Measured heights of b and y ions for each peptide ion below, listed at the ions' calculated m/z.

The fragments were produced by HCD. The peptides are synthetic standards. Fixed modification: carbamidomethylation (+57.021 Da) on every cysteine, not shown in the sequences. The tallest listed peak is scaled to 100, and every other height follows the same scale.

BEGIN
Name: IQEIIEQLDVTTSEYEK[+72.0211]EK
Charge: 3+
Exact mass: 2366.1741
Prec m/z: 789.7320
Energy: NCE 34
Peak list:
147.113:28 [y1]
242.150:58 [b2]
276.155:8 [y2]
371.193:100 [b3]
476.271:44 [y3]
484.277:64 [b4]
597.361:24 [b5]
605.314:29 [y4]
726.403:23 [b6]
768.377:44 [y5]
854.462:23 [b7]
897.420:30 [y6]
967.546:7 [b8]
984.452:66 [y7]
1082.573:15 [b9]
1085.500:53 [y8]
1181.641:8 [b10]
1186.547:70 [y9]
1282.689:3 [b11]
1285.616:13 [y10]
1400.643:17 [y11]
1513.727:5 [y12]
END

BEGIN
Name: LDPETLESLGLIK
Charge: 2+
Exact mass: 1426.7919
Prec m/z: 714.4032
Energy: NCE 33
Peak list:
147.113:20 [y1]
229.118:15 [b2]
260.197:16 [y2]
326.171:3 [b3]
373.281:6 [y3]
430.302:22 [y4]
455.214:2 [b4]
543.386:10 [y5]
556.261:4 [b5]
600.348:58 [y11(2+)]
630.419:31 [y6]
759.461:44 [y7]
872.545:34 [y8]
973.593:100 [y9]
1102.635:41 [y10]
1199.688:26 [y11]
1314.715:3 [y12]
END

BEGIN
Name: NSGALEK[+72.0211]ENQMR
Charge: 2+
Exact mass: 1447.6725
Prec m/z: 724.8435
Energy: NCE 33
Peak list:
175.119:22 [y1]
202.082:58 [b2]
259.104:51 [b3]
306.159:15 [y2]
330.141:42 [b4]
434.218:12 [y3]
439.213:3 [y6(2+)]
443.225:6 [b5]
503.735:2 [y7(2+)]
548.261:39 [y4]
560.277:5 [y8(2+)]
572.267:4 [b6]
677.304:59 [y5]
877.420:99 [y6]
901.426:3 [b8]
1006.462:76 [y7]
1119.546:100 [y8]
1190.583:28 [y9]
1247.605:49 [y10]
1334.637:3 [y11]
END

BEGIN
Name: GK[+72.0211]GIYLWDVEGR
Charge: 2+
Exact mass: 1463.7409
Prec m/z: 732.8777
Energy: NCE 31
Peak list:
175.119:14 [y1]
232.140:25 [y2]
258.145:74 [b2]
315.166:100 [b3]
361.183:13 [y3]
381.182:2 [y6(2+)]
428.250:10 [b4]
460.251:29 [y4]
519.256:2 [y8(2+)]
575.278:33 [y5]
591.314:9 [b5]
704.398:5 [b6]
761.358:55 [y6]
874.442:46 [y7]
890.477:1 [b7]
1005.504:1 [b8]
1037.505:99 [y8]
1150.589:12 [y9]
1207.611:66 [y10]
1290.636:1 [b11]
END

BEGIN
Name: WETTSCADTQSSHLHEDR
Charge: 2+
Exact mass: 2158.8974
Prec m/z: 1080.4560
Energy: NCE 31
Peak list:
175.119:76 [y1]
290.146:25 [y2]
316.129:30 [b2]
417.177:8 [b3]
419.188:37 [y3]
556.247:100 [y4]
605.257:4 [b5]
669.331:33 [y5]
765.287:6 [b6]
778.331:5 [y13(2+)]
806.390:24 [y6]
821.847:4 [y14(2+)]
872.371:30 [y15(2+)]
893.422:8 [y7]
922.895:39 [y16(2+)]
951.351:5 [b8]
980.454:31 [y8]
1108.513:18 [y9]
1209.561:95 [y10]
1324.588:11 [y11]
1395.625:24 [y12]
1491.580:5 [b13]
1555.655:32 [y13]
1604.665:16 [b14]
1642.687:13 [y14]
1741.724:15 [b15]
END

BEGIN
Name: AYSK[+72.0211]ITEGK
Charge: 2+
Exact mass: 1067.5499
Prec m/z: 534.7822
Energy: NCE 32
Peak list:
147.113:100 [y1]
204.134:32 [y2]
235.108:30 [b2]
322.140:5 [b3]
333.177:11 [y3]
374.216:7 [y6(2+)]
417.732:7 [y7(2+)]
434.225:31 [y4]
499.264:8 [y8(2+)]
522.256:4 [b4]
547.309:41 [y5]
635.340:2 [b5]
747.425:20 [y6]
834.457:69 [y7]
922.452:1 [b8]
997.520:3 [y8]
END

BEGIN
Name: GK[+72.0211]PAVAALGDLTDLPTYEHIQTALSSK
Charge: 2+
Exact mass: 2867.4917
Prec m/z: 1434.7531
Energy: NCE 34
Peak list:
258.145:88 [b2]
321.177:20 [y3]
355.198:18 [b3]
426.235:58 [b4]
434.261:28 [y4]
505.298:20 [y5]
596.340:31 [b6]
606.346:33 [y6]
667.377:44 [b7]
734.404:54 [y7]
780.461:24 [b8]
847.488:33 [y8]
984.547:45 [y9]
1474.754:100 [y13]
1587.838:38 [y14]
END

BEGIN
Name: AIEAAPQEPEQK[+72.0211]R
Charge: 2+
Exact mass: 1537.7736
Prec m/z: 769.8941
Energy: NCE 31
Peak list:
175.119:9 [y1]
185.128:25 [b2]
314.171:22 [b3]
375.235:3 [y2]
385.208:24 [b4]
456.245:9 [b5]
493.749:1 [y7(2+)]
503.294:4 [y3]
542.275:32 [y8(2+)]
553.298:1 [b6]
577.794:4 [y9(2+)]
613.312:1 [y10(2+)]
632.336:1 [y4]
729.389:30 [y5]
810.399:1 [b8]
858.432:11 [y6]
907.452:1 [b9]
986.490:4 [y7]
1083.543:100 [y8]
1154.580:10 [y9]
1164.553:1 [b11]
1225.617:6 [y10]
1354.660:3 [y11]
END

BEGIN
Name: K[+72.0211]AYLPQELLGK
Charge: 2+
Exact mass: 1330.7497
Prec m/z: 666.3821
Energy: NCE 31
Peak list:
147.113:41 [y1]
204.134:23 [y2]
272.160:65 [b2]
317.218:13 [y3]
387.213:1 [b6(2+)]
392.732:6 [y7(2+)]
430.302:9 [y4]
435.224:100 [b3]
449.274:1 [y8(2+)]
451.735:1 [b7(2+)]
548.308:8 [b4]
559.345:7 [y5]
593.329:1 [b10(2+)]
645.361:1 [b5]
687.404:2 [y6]
773.419:2 [b6]
784.456:84 [y7]
897.540:16 [y8]
902.462:1 [b7]
1015.546:2 [b8]
1060.604:29 [y9]
1128.630:1 [b9]
1131.641:10 [y10]
END